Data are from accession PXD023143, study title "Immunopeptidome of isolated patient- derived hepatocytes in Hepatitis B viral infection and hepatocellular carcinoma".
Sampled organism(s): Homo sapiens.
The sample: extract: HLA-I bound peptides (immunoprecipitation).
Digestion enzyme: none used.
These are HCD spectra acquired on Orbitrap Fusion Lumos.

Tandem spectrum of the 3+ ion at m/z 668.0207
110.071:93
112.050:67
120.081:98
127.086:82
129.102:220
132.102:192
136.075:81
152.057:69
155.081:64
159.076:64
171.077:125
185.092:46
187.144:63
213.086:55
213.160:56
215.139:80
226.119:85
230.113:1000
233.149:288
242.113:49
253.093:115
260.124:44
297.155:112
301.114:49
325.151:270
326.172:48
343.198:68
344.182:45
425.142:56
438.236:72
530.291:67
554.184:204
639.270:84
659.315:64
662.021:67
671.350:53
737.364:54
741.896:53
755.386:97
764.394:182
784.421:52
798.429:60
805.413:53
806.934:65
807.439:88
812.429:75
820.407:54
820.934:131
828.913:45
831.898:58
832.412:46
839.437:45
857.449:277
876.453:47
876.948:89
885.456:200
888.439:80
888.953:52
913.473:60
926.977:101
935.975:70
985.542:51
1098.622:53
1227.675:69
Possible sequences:
1) TGTADGRVVKLENGEIETI (99%)
Elemental formula: C84H144N24O32 | Mass error: +1.2 ppm | Bond coverage: 11 of 18 | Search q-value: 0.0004 | Neutral mass: 2001.040 Da
Peak annotations:
132.102,y1
159.076,b2
215.139,y2-H2O
230.113,internal-GTA
233.149,y2
242.113,b3-H2O
260.124,b3
301.114,internal-ENG
344.182,y3-H2O
659.315,b7
662.021,precursor-H2O^3
755.386,b15-H2O^2
764.394,b15^2
812.429,b16-NH3^2
820.934,b16^2
839.437,b9-H2O
857.449,b9
876.453,b17-H2O^2
876.948,b17-NH3^2
885.456,b17^2
926.977,b18-H2O^2
935.975,b18^2
985.542,b10
1098.622,b11
1227.675,b12